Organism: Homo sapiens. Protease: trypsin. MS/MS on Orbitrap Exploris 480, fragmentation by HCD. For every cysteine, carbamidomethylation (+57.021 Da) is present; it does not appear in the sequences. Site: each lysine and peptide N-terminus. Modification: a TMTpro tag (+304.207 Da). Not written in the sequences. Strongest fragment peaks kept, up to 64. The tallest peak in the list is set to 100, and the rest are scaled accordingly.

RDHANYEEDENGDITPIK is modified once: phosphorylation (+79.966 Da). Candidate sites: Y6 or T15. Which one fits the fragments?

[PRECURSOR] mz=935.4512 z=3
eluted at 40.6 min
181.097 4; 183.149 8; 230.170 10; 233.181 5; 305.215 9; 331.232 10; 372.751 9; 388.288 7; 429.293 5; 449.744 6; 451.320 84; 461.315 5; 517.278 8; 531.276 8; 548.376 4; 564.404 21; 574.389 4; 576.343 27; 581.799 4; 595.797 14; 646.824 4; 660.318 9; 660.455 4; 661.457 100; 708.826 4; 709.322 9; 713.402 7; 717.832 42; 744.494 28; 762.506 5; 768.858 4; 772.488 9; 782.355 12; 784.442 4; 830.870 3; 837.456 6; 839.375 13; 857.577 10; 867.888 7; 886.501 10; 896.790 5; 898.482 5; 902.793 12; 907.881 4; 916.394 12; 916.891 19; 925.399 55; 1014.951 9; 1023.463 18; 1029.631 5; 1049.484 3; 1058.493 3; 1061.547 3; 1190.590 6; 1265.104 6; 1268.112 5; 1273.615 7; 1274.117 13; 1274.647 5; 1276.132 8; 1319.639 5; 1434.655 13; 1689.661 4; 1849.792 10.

b7++ at 595.797, b9++ at 717.832 and b13++ at 925.399: consistent with T15, not with Y6. The peptide is RDHANYEEDENGDIT[Phospho]PIK; the site is T15.

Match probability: 0.99
Ions assigned:
* 305.22 = tag ion
* 331.23 = y3++
* 372.75 = y4-H3PO4++
* 429.29 = y5-H3PO4++
* 449.74 = b5++
* 451.32 = y1
* 461.32 = b1
* 531.28 = b6++
* 564.40 = y2
* 576.34 = b2
* 595.80 = b7++
* 660.32 = b8++
* 661.46 = y3
* 708.83 = b9-H2O++
* 709.32 = b9-NH3++
* 713.40 = b3
* 717.83 = b9++
* 744.49 = y4-H3PO4
* 782.36 = b10++
* 784.44 = b4
* 830.87 = b11-NH3++
* 839.38 = b11++
* 857.58 = y5-H3PO4
* 867.89 = b12++
* 898.48 = b5
* 902.79 = precursor-H3PO4+++
* 916.39 = b13-H2O++
* 916.89 = b13-NH3++
* 925.40 = b13++
* 1023.46 = b15-H3PO4++
* 1029.63 = y7-H3PO4
* 1061.55 = b6
* 1190.59 = b7
* 1319.64 = b8
* 1434.66 = b9
* 1849.79 = b13